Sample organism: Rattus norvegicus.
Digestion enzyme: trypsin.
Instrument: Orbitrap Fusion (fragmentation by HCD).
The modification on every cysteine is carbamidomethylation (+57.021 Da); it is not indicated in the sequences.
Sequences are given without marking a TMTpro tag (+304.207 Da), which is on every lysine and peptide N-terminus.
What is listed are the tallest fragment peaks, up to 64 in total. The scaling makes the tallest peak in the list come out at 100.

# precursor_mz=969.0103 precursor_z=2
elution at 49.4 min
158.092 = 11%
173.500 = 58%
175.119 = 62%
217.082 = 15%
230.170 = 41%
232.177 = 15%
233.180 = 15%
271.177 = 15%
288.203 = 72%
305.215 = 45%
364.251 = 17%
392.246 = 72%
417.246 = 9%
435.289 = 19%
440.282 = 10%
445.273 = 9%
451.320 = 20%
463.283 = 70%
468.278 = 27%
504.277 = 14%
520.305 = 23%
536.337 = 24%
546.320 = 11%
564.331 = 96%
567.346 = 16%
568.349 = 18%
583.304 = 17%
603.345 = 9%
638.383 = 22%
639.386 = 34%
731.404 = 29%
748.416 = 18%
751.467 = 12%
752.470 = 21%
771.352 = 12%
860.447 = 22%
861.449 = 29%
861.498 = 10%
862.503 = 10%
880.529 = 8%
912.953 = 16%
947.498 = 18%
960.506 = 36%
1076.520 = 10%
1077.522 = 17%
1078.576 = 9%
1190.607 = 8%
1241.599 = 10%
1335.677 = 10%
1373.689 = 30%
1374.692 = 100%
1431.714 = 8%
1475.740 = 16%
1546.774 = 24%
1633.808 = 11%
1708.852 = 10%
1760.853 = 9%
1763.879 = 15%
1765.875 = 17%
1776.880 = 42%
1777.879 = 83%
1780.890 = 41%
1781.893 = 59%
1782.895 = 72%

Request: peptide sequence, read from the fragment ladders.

From precursor m/z 969.0103 and charge 2+, the neutral mass comes to 1936.006 Da.

From the C-terminus, the y series, with water plus one proton (19.018) as its origin:
y1 175.119: +156.101 = R
y2 288.203: +113.084 = L/I
y3 417.246: +129.043 = E
y4 504.277: +87.031 = S
y5 603.345: +99.068 = V
y6 731.404: +128.059 = Q
y7 860.447: +129.043 = E
y9 1076.520: +216.073 = maybe D + T, or E + S; order not shown
y? 1373.689: +297.169 = residues not identified by this step
What remains between the final y ion and the whole peptide (MH+)? 563.32 = maybe C(+57.02) + V, or M + Q, after taking off the terminal +304.21; order not shown

b series, read from the N-terminus, beginning at a proton (1.007):
b1 392.246: +391.239 = S with the terminal +304.21
b2 463.283: +71.037 = A
b3 564.331: +101.048 = T
b5 748.416: +184.085 = maybe P + S; order not shown
b6 861.498: +113.082 = L/I

Sequence with mass gaps: SAT{184.085}L{216.073}EQVSELR. L is written for L/I.

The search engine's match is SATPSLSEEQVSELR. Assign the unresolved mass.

184.085 Da is PS, whose residues add up to 184.085.
216.073 Da is SE, whose residues add up to 216.075.
Calculated mass 1936.007 Da; observed 1936.006 Da.

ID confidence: 0.99
Interpreted peaks: b3 (564.331), b1 (392.246), y2 (288.203), b2 (463.283), y1 (175.119), whole tag (305.215), parent-NH3++ (960.506), y12 (1373.689), y6 (731.404), a3 (536.337), y7 (860.447), a2 (435.289), b5 (748.416), a1 (364.251), y2-NH3 (271.177), y4 (504.277), y1-NH3 (158.092), b3-H2O (546.320), b6 isotope (862.503), y9 (1076.520), b6 (861.498), y5 (603.345), y3 (417.246), b2-H2O (445.273)